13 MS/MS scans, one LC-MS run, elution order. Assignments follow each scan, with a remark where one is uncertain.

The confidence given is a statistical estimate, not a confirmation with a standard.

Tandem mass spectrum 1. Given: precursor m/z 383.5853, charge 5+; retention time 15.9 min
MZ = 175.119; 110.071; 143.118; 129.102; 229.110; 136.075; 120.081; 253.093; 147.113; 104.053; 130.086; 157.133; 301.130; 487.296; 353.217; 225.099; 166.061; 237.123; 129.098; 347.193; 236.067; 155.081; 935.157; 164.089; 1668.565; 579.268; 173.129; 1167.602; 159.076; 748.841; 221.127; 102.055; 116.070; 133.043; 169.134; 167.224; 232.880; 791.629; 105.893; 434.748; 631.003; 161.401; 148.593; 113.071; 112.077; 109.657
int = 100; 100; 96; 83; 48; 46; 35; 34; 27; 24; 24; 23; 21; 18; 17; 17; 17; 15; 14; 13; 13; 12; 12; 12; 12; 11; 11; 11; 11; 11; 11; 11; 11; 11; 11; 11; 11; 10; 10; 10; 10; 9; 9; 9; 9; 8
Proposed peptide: no confident match
Precursor neutral mass: 1912.890 Da

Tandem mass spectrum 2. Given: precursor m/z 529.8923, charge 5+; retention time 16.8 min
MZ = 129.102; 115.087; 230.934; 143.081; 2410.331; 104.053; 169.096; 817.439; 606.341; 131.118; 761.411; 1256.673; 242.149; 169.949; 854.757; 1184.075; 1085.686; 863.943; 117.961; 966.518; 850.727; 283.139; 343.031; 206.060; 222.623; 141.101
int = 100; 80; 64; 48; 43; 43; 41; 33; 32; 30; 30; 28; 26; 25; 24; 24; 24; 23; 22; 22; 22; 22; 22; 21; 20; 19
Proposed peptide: unknown
Precursor neutral mass: 2644.425 Da

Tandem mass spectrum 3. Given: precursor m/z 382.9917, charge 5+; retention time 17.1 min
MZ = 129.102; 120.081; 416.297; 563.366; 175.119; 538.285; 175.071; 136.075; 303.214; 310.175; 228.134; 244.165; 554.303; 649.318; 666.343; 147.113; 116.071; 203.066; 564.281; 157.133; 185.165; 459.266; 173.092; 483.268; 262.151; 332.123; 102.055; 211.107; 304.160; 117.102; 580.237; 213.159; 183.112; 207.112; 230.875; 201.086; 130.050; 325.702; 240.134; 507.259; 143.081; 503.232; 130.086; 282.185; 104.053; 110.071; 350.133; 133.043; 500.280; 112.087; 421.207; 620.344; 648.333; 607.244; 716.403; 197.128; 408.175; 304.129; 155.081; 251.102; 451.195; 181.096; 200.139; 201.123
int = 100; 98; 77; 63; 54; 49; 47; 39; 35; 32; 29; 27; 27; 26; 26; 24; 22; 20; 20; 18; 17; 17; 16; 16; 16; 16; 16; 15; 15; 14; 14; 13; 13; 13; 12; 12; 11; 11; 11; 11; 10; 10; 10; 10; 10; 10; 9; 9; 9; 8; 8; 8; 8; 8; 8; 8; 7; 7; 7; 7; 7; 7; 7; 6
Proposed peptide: unknown
Precursor neutral mass: 1909.922 Da

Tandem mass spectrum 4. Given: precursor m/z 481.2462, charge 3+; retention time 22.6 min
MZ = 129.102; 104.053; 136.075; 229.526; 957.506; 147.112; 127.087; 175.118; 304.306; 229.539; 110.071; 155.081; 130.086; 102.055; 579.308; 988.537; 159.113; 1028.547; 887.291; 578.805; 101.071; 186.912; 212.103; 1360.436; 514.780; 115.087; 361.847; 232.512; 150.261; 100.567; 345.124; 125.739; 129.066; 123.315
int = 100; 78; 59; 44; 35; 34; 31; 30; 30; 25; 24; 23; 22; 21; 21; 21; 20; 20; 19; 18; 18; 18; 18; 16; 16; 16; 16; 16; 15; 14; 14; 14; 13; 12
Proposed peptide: no peptide assigned
Precursor neutral mass: 1440.717 Da

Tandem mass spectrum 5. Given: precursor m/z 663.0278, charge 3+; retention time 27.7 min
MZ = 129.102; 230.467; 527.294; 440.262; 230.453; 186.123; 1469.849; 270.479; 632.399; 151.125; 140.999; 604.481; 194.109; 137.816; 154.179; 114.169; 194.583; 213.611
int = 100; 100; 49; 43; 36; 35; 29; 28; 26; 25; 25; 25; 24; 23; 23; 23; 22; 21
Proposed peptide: GKLGGPKETPPNGNLSPAPR (confidence 60%)
Precursor neutral mass: 1986.062 Da
Matched peaks: y5 = 527.294, y4 = 440.262, b2 = 186.123

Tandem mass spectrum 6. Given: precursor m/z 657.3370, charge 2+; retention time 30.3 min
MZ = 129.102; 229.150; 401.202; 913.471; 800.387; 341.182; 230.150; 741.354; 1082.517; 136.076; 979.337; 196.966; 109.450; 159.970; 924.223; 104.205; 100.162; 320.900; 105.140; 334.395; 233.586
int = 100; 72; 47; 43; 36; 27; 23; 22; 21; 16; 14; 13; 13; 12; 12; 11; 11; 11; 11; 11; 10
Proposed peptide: LRQSGEELPPTS (confidence 60%)
Precursor neutral mass: 1312.659 Da
Matched peaks: y4 = 401.202, b8 = 913.471, b7 = 800.387

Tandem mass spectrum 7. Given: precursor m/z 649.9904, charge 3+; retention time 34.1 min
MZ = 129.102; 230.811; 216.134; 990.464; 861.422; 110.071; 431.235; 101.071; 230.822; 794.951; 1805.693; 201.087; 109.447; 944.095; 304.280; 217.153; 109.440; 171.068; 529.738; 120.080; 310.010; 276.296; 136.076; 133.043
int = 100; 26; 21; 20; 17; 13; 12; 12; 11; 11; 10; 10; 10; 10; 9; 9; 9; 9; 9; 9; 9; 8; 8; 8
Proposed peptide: SKEEQEKVEADMIQQR (confidence 90%)
Mods: none | Molecular formula: C79H134N24O31S | Error: +6.5 ppm | Protein match: Small ribosomal subunit protein uS5m (MRPS5, P82675) | Organism: Homo sapiens | Precursor neutral mass: 1946.949 Da
Matched peaks: b2 = 216.134, y8 = 990.464, y7 = 861.422, y3 = 431.235, imm(Q) = 101.071

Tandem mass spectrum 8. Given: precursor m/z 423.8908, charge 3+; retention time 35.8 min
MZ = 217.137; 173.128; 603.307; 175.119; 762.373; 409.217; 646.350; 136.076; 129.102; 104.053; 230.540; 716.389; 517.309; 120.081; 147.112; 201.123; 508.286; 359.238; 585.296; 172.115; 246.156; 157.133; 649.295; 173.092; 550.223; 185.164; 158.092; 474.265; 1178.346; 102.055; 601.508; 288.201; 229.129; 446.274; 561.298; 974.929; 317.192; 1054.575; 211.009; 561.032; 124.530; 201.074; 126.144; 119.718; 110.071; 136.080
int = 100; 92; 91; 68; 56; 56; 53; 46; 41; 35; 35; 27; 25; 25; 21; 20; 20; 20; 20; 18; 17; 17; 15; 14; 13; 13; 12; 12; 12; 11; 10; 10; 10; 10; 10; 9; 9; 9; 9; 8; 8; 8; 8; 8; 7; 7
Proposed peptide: IVRDYDVYAR (confidence 90%)
Mods: none | Molecular formula: C57H88N16O17 | Error: -0.6 ppm | Precursor neutral mass: 1268.651 Da
Matched peaks: y1 = 175.119, b6 = 762.373, y3 = 409.217, imm(Y) = 136.076, y4 = 508.286, y2 = 246.156, int(RDYD) = 550.223, a2 = 185.164, y1-NH3 = 158.092, y2-NH3 = 229.129

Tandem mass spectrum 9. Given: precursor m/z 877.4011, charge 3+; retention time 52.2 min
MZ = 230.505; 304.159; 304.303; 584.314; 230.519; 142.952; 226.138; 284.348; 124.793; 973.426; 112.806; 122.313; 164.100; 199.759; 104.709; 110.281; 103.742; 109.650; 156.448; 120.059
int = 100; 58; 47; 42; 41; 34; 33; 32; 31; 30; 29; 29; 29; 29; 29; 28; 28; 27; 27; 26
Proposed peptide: no reliable match
Precursor neutral mass: 2629.181 Da

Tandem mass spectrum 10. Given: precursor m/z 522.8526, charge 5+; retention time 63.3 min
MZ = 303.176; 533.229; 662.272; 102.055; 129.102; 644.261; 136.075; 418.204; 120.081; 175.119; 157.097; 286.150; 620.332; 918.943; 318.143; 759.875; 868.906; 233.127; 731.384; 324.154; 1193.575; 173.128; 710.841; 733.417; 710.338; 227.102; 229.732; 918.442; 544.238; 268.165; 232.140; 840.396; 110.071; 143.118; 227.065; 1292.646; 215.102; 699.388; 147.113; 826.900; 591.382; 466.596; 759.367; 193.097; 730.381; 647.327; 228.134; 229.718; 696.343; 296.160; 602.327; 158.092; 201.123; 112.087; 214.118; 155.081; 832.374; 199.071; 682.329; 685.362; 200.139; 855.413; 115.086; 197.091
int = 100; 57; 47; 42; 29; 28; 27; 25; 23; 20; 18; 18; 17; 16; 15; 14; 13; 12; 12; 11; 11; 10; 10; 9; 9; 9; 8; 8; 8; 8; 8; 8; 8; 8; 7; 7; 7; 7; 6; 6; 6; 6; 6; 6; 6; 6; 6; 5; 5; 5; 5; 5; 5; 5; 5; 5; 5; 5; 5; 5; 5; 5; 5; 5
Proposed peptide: VGGSSVDLHRFHPEPYGLEDDQR (confidence 99%)
Mods: none | Molecular formula: C113H168N34O38 | Error: +0.3 ppm | Protein match: Catenin delta-1 (CTNND1, O60716) | Organism: Homo sapiens | Precursor neutral mass: 2609.227 Da
Matched peaks: y2 = 303.176, y4 = 533.229, y5 = 662.272, imm(E) = 102.055, a2 = 129.102, y5-H2O = 644.261, imm(Y) = 136.075, y3 = 418.204, imm(F) = 120.081, y1 = 175.119, b2 = 157.097, y2-NH3 = 286.150, b17 2+ isotope = 918.943, int(PYG) = 318.143, b14 2+ = 759.875, int(PEP) = 324.154, int(PE) = 227.102, b17 2+ = 918.442, int(PEPYG) = 544.238, imm(H) = 110.071, b12 = 1292.646, int(VD) = 215.102, y1-NH3 = 158.092, imm(R-NH3) = 112.087, b3 = 214.118, y7 = 832.374

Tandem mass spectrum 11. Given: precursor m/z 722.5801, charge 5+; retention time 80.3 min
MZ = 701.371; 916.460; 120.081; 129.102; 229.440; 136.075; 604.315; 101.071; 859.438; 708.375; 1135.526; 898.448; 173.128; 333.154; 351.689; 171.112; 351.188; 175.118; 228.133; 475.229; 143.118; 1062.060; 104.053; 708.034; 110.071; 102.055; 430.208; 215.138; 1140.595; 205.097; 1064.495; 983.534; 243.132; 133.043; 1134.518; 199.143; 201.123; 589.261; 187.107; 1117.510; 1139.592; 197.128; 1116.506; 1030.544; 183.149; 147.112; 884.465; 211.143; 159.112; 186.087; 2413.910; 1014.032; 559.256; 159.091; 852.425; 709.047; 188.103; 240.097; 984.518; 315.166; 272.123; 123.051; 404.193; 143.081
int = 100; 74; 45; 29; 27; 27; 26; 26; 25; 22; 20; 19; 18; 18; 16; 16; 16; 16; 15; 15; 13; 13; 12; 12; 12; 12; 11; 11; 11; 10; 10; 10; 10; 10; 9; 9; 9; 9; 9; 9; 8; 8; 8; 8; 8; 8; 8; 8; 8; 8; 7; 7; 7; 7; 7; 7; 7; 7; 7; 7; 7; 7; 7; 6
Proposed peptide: no peptide assigned
Precursor neutral mass: 3607.864 Da

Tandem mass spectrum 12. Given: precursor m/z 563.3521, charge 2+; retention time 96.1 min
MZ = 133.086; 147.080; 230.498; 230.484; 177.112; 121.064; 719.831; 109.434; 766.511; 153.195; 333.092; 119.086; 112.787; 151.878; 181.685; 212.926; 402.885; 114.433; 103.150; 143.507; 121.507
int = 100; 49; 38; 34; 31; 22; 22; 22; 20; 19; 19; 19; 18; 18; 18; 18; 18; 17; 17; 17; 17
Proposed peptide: no confident match
Precursor neutral mass: 1124.690 Da

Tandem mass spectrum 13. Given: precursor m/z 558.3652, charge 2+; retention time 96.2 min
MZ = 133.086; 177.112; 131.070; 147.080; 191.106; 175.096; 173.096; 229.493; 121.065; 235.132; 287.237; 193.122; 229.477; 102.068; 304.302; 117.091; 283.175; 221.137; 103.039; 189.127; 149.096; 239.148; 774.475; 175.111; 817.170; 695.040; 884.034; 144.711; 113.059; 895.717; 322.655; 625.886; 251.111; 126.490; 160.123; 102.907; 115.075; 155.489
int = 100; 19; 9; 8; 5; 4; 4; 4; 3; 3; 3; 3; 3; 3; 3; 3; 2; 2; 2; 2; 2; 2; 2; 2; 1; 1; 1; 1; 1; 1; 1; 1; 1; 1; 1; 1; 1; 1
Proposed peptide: no reliable match
Precursor neutral mass: 1114.716 Da

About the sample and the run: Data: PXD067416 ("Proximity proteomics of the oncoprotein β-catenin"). Sample: Homo sapiens. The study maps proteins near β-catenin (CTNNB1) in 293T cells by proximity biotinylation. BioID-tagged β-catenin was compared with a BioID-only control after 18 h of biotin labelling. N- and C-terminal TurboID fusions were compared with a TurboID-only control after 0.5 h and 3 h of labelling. The sample: strain: HEK293T; material: cells, streptavidin pull-down of biotinylated proteins; treatment: biotin; dose: 500 µM biotin; time: 3 h biotin labelling; medium: DMEM with 10% fetal bovine serum. Proteins were proteolysed with trypsin. Instrument: LTQ Orbitrap Velos; fragmentation: HCD.